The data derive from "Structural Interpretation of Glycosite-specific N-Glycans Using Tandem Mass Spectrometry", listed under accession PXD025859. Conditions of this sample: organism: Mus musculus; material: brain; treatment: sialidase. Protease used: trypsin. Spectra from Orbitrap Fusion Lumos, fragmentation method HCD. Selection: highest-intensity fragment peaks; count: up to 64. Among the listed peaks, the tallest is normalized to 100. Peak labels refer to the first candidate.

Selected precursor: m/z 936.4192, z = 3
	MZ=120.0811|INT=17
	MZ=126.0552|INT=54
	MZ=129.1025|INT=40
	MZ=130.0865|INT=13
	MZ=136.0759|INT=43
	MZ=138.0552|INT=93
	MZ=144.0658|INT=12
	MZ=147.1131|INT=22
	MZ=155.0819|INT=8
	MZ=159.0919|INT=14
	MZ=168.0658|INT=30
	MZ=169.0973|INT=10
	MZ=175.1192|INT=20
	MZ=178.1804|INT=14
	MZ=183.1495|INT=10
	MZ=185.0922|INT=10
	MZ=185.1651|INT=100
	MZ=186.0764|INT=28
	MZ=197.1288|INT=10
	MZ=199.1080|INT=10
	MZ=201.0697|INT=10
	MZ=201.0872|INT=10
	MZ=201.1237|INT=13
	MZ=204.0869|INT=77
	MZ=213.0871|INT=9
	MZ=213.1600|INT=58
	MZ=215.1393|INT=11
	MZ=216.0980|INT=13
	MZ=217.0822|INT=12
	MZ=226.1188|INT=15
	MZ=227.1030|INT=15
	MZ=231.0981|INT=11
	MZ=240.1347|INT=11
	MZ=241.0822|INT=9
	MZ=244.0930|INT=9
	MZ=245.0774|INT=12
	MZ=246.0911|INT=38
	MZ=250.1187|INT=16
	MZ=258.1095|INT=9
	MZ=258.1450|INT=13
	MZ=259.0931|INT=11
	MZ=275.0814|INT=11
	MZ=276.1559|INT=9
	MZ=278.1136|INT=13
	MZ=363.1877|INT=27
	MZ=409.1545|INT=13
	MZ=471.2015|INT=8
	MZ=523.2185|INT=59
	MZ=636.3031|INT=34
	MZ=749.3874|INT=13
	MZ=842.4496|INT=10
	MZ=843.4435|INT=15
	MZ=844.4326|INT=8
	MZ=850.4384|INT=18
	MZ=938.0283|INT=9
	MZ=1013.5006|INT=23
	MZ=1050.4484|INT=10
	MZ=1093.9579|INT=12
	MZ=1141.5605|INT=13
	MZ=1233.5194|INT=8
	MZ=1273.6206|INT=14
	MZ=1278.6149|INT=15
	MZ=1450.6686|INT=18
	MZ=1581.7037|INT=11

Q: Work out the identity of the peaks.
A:
147.1131: y1 +K
276.1559: y2 +E
363.1877: y3 +S
523.2185: y4 +C[Carbamidomethyl]
636.3031: y5 +I
749.3874: y6 +I
850.4384: y7 +T
1013.5006: y8 +Y
1141.5605: y9 +Q
1278.6149: y10 +H
1450.6686: y12 +GD
1581.7037: y13 +M
1050.4484: y18 2+
213.1600: b2 +LV
129.1025: y1-H2O
130.0865: y1-NH3
258.1450: y2-H2O
185.1651: a2
409.1545: internal MNY
136.0759: immonium Y

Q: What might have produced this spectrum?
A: LVMNYSSSSQEMGDHQYTIIC[Carbamidomethyl]SEK
Posterior probability: 0.99

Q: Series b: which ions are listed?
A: b2.

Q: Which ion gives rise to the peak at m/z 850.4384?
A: The peak at m/z 850.4384 belongs to y7, i.e. the last 7 residues (TIICSEK), charge 1+.